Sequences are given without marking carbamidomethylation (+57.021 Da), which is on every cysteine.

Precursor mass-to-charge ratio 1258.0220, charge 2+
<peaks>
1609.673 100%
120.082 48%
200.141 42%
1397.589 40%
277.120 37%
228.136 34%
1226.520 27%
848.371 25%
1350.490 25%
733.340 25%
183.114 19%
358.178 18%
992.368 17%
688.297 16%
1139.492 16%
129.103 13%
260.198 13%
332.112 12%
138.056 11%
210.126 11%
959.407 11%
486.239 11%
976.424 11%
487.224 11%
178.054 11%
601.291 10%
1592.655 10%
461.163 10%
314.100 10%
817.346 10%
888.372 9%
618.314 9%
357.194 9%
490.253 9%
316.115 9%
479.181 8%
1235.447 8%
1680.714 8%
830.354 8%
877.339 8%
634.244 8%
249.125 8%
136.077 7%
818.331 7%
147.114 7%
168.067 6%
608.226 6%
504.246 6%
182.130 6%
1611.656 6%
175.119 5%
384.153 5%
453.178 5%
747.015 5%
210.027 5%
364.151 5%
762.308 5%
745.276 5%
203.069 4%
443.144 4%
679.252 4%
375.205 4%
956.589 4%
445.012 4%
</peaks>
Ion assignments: {"147.114": "y1", "260.198": "y2", "490.253": "y4", "618.314": "y5", "733.340": "y6", "848.371": "y7", "976.424": "y8", "1139.492": "y9", "1226.520": "y10", "1397.589": "y12", "1609.673": "y14", "1680.714": "y15", "228.136": "b2", "375.205": "b3", "504.246": "b4", "129.103": "y1-H2O", "601.291": "y5-NH3", "830.354": "y7-H2O", "959.407": "y8-NH3", "1592.655": "y14-NH3", "210.126": "b2-H2O", "357.194": "b3-H2O", "358.178": "b3-NH3", "486.239": "b4-H2O", "487.224": "b4-NH3", "688.297": "b6-H2O", "817.346": "b7-H2O", "818.331": "b7-NH3", "888.372": "b8-H2O", "200.141": "a2", "203.069": "SD internal", "249.125": "FE-CO internal", "277.120": "FE internal", "314.100": "ESD-H2O internal", "316.115": "DEA internal", "332.112": "ESD internal", "364.151": "FES internal", "384.153": "PDGN internal", "479.181": "FESD internal", "120.082": "F immonium", "136.077": "Y immonium"}
Peptide call: QVFESDEAPDGNSYQDDQDDLK (confidence 99%)
Molecular formula: C104H151N27O46
Calculated mass: 2514.0307 Da
Precursor error: -0.5 ppm
Species: Homo sapiens
Measured neutral mass: 2514.029 Da

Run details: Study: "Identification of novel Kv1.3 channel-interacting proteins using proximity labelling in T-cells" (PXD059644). Sample organism: Homo sapiens. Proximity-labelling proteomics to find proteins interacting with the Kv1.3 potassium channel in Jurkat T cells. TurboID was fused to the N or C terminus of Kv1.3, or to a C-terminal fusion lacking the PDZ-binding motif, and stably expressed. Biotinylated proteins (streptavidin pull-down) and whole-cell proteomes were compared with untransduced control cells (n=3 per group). Experimental condition: strain: Jurkat clone E6-1; material: cells; medium: RPMI-1640 with 10% FBS. Proteins were digested with trypsin. Spectrometer: Q Exactive. Note that fragments of known charge are reported as if singly charged.